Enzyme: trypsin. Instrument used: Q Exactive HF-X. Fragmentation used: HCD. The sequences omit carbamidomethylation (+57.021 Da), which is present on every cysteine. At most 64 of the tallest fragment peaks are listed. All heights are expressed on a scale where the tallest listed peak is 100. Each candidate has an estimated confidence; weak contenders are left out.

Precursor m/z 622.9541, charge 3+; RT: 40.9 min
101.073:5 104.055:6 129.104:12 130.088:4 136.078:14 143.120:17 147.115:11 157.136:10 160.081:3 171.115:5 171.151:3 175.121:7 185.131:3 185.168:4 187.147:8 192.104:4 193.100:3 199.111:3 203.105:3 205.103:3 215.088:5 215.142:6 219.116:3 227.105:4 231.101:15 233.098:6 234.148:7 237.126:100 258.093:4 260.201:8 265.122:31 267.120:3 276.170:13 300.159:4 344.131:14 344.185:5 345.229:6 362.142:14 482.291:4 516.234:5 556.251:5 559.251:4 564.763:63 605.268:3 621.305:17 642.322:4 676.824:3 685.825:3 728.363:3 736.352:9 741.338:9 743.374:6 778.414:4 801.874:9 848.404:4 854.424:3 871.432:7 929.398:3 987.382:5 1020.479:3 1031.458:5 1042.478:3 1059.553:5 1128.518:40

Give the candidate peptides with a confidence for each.
- TYMTELPCQTCHGLR - 0.99

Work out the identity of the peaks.
- 175.121: y_1
- 345.229: y_3
- 482.291: y_4
- 642.322: y_5
- 743.374: y_6
- 871.432: y_7
- 1031.458: y_8
- 516.234: y_8++
- 1128.518: y_9
- 564.763: y_9++
- 621.305: y_10++
- 685.825: y_11++
- 736.352: y_12++
- 801.874: y_13++
- 265.122: b_2
- 556.251: y_9-NH3++
- 676.824: y_11-H2O++
- 237.126: a_2
- 143.120: int. GL-CO
- 171.115: int. GL
- 203.105: int. TE-CO
- 205.103: int. MT-CO
- 215.088: int. MT-H2O
- 231.101: int. TE
- 233.098: int. MT
- 258.093: int. PC
- 344.131: int. MTE-H2O
- 344.185: int. TEL
- 362.142: int. MTE
- 101.073: immonium Q
- 104.055: immonium M
- 136.078: immonium Y

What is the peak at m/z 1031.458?
The signal at m/z 1031.458 is annotated y_8: the last 8 residues (CQTCHGLR), charge 1+.

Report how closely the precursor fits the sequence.
The computed m/z is 622.9480; the error is therefore +9.7 ppm.